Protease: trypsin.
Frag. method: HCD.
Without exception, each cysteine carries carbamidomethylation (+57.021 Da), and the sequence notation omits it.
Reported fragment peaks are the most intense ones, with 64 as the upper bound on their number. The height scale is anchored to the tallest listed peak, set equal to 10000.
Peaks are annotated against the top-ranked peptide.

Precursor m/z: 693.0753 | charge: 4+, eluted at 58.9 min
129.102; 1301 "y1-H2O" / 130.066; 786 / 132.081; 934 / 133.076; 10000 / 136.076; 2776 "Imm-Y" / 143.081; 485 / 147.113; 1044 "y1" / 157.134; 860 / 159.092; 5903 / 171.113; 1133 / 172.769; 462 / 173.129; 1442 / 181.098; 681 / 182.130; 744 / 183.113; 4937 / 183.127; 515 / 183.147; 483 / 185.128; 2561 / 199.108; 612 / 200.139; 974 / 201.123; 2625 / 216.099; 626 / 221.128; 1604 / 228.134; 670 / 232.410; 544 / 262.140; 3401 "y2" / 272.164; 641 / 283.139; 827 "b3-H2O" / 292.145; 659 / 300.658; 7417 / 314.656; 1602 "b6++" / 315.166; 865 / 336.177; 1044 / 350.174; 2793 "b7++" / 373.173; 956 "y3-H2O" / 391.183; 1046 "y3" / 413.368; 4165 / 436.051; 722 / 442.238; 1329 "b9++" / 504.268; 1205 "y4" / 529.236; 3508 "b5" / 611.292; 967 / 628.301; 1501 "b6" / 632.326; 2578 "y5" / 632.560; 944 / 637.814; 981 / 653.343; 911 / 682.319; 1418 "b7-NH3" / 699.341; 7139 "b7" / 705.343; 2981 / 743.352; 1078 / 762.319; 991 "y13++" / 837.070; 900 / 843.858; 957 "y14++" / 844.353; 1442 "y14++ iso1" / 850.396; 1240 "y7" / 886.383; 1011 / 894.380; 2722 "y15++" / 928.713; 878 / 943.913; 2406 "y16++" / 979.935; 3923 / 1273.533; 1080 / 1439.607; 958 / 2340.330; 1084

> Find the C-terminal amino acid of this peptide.
Residue: lysine (K).

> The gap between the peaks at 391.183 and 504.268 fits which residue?
Observed difference: 113.085. Matching residue: leucine or isoleucine (L/I). Residue mass: 113.084.

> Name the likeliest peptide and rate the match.
DGKNNVAIAVTYNHDGSYSMQIEDK
Estimated confidence: very high, 99%

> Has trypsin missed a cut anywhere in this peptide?
Total missed: 1 (after K3).

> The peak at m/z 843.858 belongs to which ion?
The peak at m/z 843.858 belongs to y14++, i.e. the last 14 residues (YNHDGSYSMQIEDK), charge 2+.

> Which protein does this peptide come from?
Methylcrotonoyl-CoA carboxylase subunit alpha, mitochondrial (MCCC1, Q96RQ3), residues 557 to 581.